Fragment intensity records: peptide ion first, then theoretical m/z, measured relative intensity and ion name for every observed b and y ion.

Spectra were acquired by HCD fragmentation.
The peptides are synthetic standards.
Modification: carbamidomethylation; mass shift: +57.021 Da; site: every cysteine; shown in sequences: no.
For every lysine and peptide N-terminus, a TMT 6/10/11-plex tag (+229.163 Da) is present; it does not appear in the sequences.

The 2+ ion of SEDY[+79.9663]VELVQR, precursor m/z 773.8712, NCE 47
175.119 : 0.90 "y1"; 303.178 : 0.28 "y2"; 317.202 : 0.26 "b1"; 402.246 : 0.17 "y3"; 446.245 : 0.20 "b2"; 515.330 : 0.23 "y4"; 561.272 : 1.00 "b3"; 644.373 : 0.05 "y5"
743.441 : 0.03 "y6"; 804.301 : 0.35 "b4"; 903.370 : 0.13 "b5"; 986.471 : 0.03 "y7"; 1032.412 : 0.14 "b6"; 1145.496 : 0.01 "b7"

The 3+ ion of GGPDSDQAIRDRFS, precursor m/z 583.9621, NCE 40
106.050 : 0.04 "y1"; 253.118 : 0.07 "y2"; 287.192 : 0.12 "b1"; 340.677 : 0.01 "y5^2"; 344.213 : 0.53 "b2"; 397.219 : 0.03 "y6^2"; 409.219 : 0.35 "y3"; 432.738 : 0.03 "y7^2"
496.767 : 0.92 "y8^2"; 524.246 : 0.15 "y4"; 554.281 : 0.14 "y9^2"; 556.293 : 1.00 "b4"; 597.797 : 0.46 "y10^2"; 613.820 : 0.03 "b10^2"; 643.325 : 0.20 "b5"; 655.310 : 0.01 "y11^2"
671.333 : 0.19 "b11^2"; 680.347 : 0.08 "y5"; 703.837 : 0.04 "y12^2"; 732.347 : 0.05 "y13^2"; 758.352 : 0.70 "b6"; 886.410 : 0.08 "b7"; 957.448 : 0.05 "b8"; 992.527 : 0.01 "y8"

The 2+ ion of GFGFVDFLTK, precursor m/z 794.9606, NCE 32
287.192 : 0.15 "b1"; 376.276 : 0.30 "y1"; 434.260 : 0.20 "b2"; 477.323 : 0.29 "y2"; 491.282 : 0.11 "b3"; 590.407 : 0.17 "y3"; 638.350 : 0.28 "b4"; 737.476 : 0.78 "y4"
852.445 : 1.00 "b6"; 951.571 : 0.19 "y6"; 999.514 : 0.18 "b7"; 1098.640 : 0.08 "y7"; 1112.598 : 0.22 "b8"; 1155.661 : 0.19 "y8"; 1213.646 : 0.13 "b9"; 1302.729 : 0.10 "y9"

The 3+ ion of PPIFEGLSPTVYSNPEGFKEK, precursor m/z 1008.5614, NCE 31
376.276 : 0.58 "y1"; 505.318 : 0.17 "y2"; 533.837 : 0.32 "y5^2"; 537.360 : 0.17 "b3"; 646.884 : 0.78 "y7^2"; 684.428 : 0.20 "b4"; 703.906 : 0.31 "y8^2"; 747.422 : 0.28 "y9^2"
813.471 : 0.28 "b5"; 828.953 : 0.27 "y10^2"; 870.492 : 0.23 "b6"; 977.538 : 0.48 "y13^2"; 983.576 : 0.61 "b7"; 1021.054 : 0.25 "y14^2"; 1066.666 : 0.27 "y5"; 1070.608 : 1.00 "b8"
1106.107 : 0.20 "y16^2"; 1268.709 : 0.14 "b10"; 1292.761 : 0.93 "y7"; 1324.704 : 0.39 "b20^2"; 1349.231 : 0.14 "y20^2"; 1367.777 : 0.19 "b11"; 1406.804 : 0.22 "y8"; 1493.836 : 0.23 "y9"
1530.841 : 0.12 "b12"; 1656.900 : 0.17 "y10"; 1731.916 : 0.17 "b14"

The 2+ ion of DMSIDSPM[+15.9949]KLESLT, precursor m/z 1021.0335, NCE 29
345.197 : 0.31 "b1"; 476.238 : 0.14 "b2"; 563.270 : 0.18 "b3"; 676.354 : 0.14 "b4"; 740.383 : 0.12 "b9^2"; 783.418 : 0.02 "y12^2"; 791.381 : 1.00 "b5"; 796.925 : 0.19 "b10^2"
861.446 : 0.29 "b11^2"; 878.413 : 0.16 "b6"; 904.962 : 0.27 "b12^2"; 919.566 : 0.05 "y6"; 961.504 : 0.37 "b13^2"; 1163.654 : 0.06 "y8"; 1250.686 : 0.22 "y9"; 1365.713 : 0.07 "y10"
1565.829 : 0.02 "y12"

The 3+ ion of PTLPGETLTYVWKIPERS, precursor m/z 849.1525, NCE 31
262.151 : 0.37 "y2"; 428.271 : 0.42 "b2"; 488.246 : 0.74 "y4"; 541.355 : 1.00 "b3"; 572.837 : 0.19 "y7^2"; 601.330 : 0.19 "y5"; 703.903 : 0.21 "y9^2"; 754.427 : 0.21 "y10^2"
824.472 : 0.27 "b6"; 861.493 : 0.25 "y12^2"; 925.519 : 0.21 "b7"; 958.588 : 0.25 "y6"; 973.064 : 0.32 "b13^2"; 1003.051 : 0.74 "y15^2"; 1029.606 : 0.45 "b14^2"; 1142.653 : 0.14 "b16^2"
1144.668 : 0.36 "y7"

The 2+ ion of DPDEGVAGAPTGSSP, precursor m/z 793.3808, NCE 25
116.071 : 0.09 "y1"; 203.103 : 0.14 "y2"; 345.197 : 0.02 "b1"; 448.204 : 0.01 "y5"; 545.257 : 0.36 "y6"; 557.277 : 0.02 "b3"; 616.294 : 0.01 "y7"; 673.315 : 0.02 "y8"
686.319 : 0.02 "b4"; 743.341 : 0.02 "b5"; 744.352 : 0.04 "y9"; 842.409 : 0.14 "b6"; 843.421 : 0.03 "y10"; 913.446 : 0.17 "b7"; 970.468 : 0.08 "b8"; 1041.505 : 1.00 "b9"
1239.605 : 0.04 "b11"; 1296.627 : 0.03 "b12"; 1383.659 : 0.07 "b13"; 1470.691 : 0.04 "b14"

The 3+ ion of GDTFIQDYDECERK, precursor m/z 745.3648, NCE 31
266.692 : 0.21 "y2^2"; 287.192 : 0.03 "b1"; 331.213 : 0.02 "y3^2"; 376.276 : 0.14 "y1"; 402.219 : 0.22 "b2"; 411.229 : 0.17 "y4^2"; 475.750 : 0.97 "y5^2"; 503.266 : 0.07 "b3"
532.377 : 0.01 "y2"; 533.263 : 0.03 "y6^2"; 614.795 : 1.00 "y7^2"; 650.335 : 0.24 "b4"; 672.309 : 0.04 "y8^2"; 763.419 : 0.21 "b5"; 792.880 : 0.06 "y10^2"; 821.450 : 0.01 "y4"
866.414 : 0.08 "y11^2"; 891.477 : 0.08 "b6"; 916.938 : 0.30 "y12^2"; 929.909 : 0.05 "b13^2"; 950.493 : 0.03 "y5"; 974.451 : 0.04 "y13^2"; 1006.504 : 0.54 "b7"; 1065.520 : 0.03 "y6"
1169.568 : 0.04 "b8"; 1228.583 : 0.04 "y7"; 1284.595 : 0.36 "b9"; 1343.610 : 0.03 "y8"; 1413.637 : 0.06 "b10"; 1471.668 : 0.03 "y9"; 1702.710 : 0.03 "b12"

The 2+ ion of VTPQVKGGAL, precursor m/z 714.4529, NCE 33
329.239 : 1.00 "b1"; 430.286 : 0.99 "b2"; 451.287 : 0.01 "y7^2"; 499.813 : 0.15 "y8^2"; 550.337 : 0.12 "y9^2"; 556.366 : 0.44 "b6^2"; 584.876 : 0.16 "b7^2"; 613.387 : 0.21 "b8^2"
648.906 : 0.48 "b9^2"; 655.398 : 0.08 "b4"; 674.440 : 0.20 "y5"; 754.466 : 0.08 "b5"; 773.508 : 0.08 "y6"; 901.567 : 0.02 "y7"; 998.620 : 0.47 "y8"; 1099.667 : 0.30 "y9"

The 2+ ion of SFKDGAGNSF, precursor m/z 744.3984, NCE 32
166.086 : 0.04 "y1"; 253.118 : 0.07 "y2"; 317.202 : 0.16 "b1"; 464.271 : 0.09 "b2"; 497.292 : 0.13 "b5^2"; 532.811 : 0.33 "b6^2"; 552.241 : 0.04 "y6"; 561.321 : 0.22 "b7^2"
618.343 : 1.00 "b8^2"; 661.859 : 0.67 "b9^2"; 821.529 : 0.04 "b3"; 936.555 : 0.16 "b4"; 993.577 : 0.04 "b5"; 1024.526 : 0.09 "y8"; 1064.614 : 0.04 "b6"; 1121.635 : 0.04 "b7"
1171.594 : 0.11 "y9"; 1235.678 : 0.02 "b8"

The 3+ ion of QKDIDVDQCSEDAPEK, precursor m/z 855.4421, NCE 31
301.689 : 0.12 "y3^2"; 376.276 : 0.21 "y1"; 415.760 : 0.38 "b3^2"; 472.302 : 0.04 "b4^2"; 505.318 : 0.04 "y2"; 529.816 : 0.67 "b5^2"; 579.350 : 0.12 "b6^2"; 602.371 : 1.00 "y3"
636.864 : 0.83 "b7^2"; 673.408 : 0.54 "y4"; 700.893 : 0.29 "b8^2"; 780.908 : 0.29 "b9^2"; 788.435 : 0.29 "y5"; 824.424 : 0.71 "b10^2"; 830.514 : 0.04 "b3"; 888.946 : 0.21 "b11^2"
917.478 : 0.12 "y6"; 946.459 : 0.79 "b12^2"; 981.978 : 0.46 "b13^2"; 1004.510 : 0.25 "y7"; 1058.625 : 0.08 "b5"; 1157.693 : 0.04 "b6"; 1164.540 : 0.17 "y8"; 1272.720 : 0.12 "b7"
1292.599 : 0.12 "y9"; 1400.779 : 0.04 "b8"; 1407.626 : 0.04 "y10"; 1506.694 : 0.08 "y11"

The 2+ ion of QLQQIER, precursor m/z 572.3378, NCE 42
175.119 : 1.00 "y1"; 304.162 : 0.08 "y2"; 358.229 : 0.41 "b1"; 417.246 : 0.07 "y3"; 471.313 : 0.27 "b2"; 545.304 : 0.07 "y4"; 599.371 : 0.36 "b3"; 673.363 : 0.08 "y5"
727.430 : 0.42 "b4"; 786.447 : 0.20 "y6"; 840.514 : 0.05 "b5"

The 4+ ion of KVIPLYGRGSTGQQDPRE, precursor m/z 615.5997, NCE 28
294.218 : 0.01 "b1^2"; 343.752 : 0.04 "b2^2"; 400.294 : 0.26 "b3^2"; 401.214 : 0.84 "y3"; 505.362 : 0.01 "b5^2"; 648.719 : 0.01 "b14^3"; 687.062 : 1.00 "b15^3"; 830.906 : 0.02 "y15^2"